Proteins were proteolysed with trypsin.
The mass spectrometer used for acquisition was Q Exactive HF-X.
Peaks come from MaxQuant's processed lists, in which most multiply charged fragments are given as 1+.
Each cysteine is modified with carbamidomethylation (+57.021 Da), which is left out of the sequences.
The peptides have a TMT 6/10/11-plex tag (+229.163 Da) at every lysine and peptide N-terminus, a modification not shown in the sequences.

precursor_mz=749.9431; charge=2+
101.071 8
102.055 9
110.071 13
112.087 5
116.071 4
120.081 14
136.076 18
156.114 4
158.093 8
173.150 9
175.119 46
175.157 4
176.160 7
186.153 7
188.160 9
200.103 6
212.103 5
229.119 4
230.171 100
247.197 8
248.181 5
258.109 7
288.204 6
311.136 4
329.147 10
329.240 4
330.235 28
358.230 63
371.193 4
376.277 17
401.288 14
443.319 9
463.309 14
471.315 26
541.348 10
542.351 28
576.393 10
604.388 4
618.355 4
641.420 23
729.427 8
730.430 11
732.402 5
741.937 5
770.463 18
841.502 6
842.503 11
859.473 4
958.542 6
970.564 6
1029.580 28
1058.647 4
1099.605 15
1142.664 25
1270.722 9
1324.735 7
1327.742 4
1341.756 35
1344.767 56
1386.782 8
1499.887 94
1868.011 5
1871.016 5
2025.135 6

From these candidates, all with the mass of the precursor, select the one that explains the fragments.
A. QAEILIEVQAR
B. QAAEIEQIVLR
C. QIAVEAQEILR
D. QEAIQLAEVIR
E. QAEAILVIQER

QIAVEAQEILR, labeled C.

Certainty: near certain
Peak assignments: {"101.071": "immonium Q", "102.055": "immonium E", "112.087": "immonium R-NH3", "158.093": "y1-NH3", "175.119": "y1", "230.171": "intact tag", "288.204": "y2", "311.136": "int. EAQ-H2O", "329.147": "int. EAQ", "330.235": "a1", "358.230": "b1", "371.193": "int. QEI", "401.288": "y3", "443.319": "a2", "471.315": "b2", "542.351": "b3", "641.420": "b4", "729.427": "y6", "770.463": "b5", "841.502": "b6"}